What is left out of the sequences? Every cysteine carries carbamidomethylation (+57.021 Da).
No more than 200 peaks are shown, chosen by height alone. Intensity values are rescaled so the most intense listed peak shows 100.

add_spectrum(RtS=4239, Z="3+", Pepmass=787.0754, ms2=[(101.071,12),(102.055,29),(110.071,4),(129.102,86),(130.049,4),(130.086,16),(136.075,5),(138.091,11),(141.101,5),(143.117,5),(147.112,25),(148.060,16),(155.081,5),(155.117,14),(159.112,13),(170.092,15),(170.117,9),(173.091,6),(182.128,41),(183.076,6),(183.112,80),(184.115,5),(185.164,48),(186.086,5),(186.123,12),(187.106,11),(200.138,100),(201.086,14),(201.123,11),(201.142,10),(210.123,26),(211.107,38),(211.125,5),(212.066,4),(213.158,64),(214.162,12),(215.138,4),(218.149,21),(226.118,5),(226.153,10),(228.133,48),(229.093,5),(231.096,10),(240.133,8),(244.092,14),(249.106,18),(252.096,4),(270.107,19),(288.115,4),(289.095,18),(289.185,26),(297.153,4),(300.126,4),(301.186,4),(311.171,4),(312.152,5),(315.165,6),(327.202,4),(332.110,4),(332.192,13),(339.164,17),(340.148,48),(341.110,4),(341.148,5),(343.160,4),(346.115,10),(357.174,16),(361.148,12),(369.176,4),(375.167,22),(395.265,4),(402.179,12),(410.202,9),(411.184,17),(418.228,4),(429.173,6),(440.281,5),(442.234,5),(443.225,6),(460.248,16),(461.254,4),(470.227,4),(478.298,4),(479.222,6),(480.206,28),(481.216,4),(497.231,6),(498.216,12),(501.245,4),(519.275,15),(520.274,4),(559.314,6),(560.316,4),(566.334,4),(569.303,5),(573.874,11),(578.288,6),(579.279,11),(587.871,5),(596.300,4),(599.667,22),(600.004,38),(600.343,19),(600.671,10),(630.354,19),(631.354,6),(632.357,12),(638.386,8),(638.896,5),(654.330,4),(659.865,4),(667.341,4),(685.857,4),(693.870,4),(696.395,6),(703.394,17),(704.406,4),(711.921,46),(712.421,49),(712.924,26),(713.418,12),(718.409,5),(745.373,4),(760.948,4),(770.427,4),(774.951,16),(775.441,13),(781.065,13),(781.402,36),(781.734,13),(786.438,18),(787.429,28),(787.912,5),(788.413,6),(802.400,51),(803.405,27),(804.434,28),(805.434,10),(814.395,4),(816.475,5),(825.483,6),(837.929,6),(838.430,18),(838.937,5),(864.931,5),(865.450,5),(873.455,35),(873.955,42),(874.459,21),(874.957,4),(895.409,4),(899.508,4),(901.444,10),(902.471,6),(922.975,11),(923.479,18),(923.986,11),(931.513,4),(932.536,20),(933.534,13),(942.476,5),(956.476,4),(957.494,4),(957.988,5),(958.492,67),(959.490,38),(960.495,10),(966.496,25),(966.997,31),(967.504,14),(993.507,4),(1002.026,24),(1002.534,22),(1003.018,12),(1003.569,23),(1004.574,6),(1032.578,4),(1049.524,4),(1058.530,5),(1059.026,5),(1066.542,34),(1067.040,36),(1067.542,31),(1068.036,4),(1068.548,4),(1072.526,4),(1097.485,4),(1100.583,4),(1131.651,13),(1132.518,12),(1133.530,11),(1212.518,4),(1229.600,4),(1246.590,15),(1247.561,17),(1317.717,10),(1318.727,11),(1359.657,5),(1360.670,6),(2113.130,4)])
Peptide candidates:
  QVEASVANNEADKAKTALTEAAK, 99%
Chemical formula: C98H167N29O38
Calculated mass: 2358.2027 Da
Error: +0.7 ppm
Intensity explained: 45%
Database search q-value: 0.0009
Protein's organism: Bacillus subtilis
Neutral mass: 2358.204 Da
Peak assignments: 147.112 y1 | 218.149 y2 | 289.185 y3 | 418.228 y4 | 519.275 y5 | 632.357 y6 | 703.394 y7 | 804.434 y8 | 932.536 y9 | 1003.569 y10 | 1131.651 y11 | 566.334 y11²⁺ | 1317.717 y13 | 837.929 y16²⁺ | 873.455 y17²⁺ | 922.975 y18²⁺ | 966.496 y19²⁺ | 1002.026 y20²⁺ | 1066.542 y21²⁺ | 228.133 b2 | 357.174 b3 | 129.102 y1-H2O | 130.086 y1-NH3 | 201.123 y2-NH3 | 864.931 y17-NH3²⁺ | 957.494 y19-H2O²⁺ | 957.988 y19-NH3²⁺ | 993.507 y20-NH3²⁺ | 210.123 b2-H2O | 211.107 b2-NH3 | 339.164 b3-H2O | 340.148 b3-NH3 | 410.202 b4-H2O | 411.184 b4-NH3 | 497.231 b5-H2O | 498.216 b5-NH3 | 596.300 b6-H2O | 667.341 b7-H2O | 895.409 b9-H2O | 101.071 a1 | 200.138 a2 | 781.065 parent-H2O³⁺ | 781.402 parent-NH3³⁺ | 270.107 internal EAS-H2O | 288.115 internal EAS | 300.126 internal ANN | 301.186 internal AKT | 315.165 internal ADK | 102.055 imm(E) | 201.142 a2 M+1 | 211.125 b2-H2O M+1 | 341.148 b3-NH3 M+1 | 520.274 y5 M+1 | 781.734 parent-NH3³⁺ M+1 | 805.434 y8 M+1 | 873.955 y17²⁺ M+1 | 874.459 y17²⁺ M+2 | 874.957 y17²⁺ M+3 | 923.479 y18²⁺ M+1 | 923.986 y18²⁺ M+2 | 933.534 y9 M+1 | 966.997 y19²⁺ M+1 | 967.504 y19²⁺ M+2 | 1002.534 y20²⁺ M+1 | 1004.574 y10 M+1 | 1067.040 y21²⁺ M+1 | 1067.542 y21²⁺ M+2 | 1068.036 y21²⁺ M+3 | 1318.727 y13 M+1

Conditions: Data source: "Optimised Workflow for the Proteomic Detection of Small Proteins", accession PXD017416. Sample origin: Bacillus subtilis subsp. subtilis str. 168. Sample details: strain: 168 trp+; material: cells (intracellular proteins); extract: Lys-C digest; method: Q Exactive, HCD. The method of fragmentation was HCD.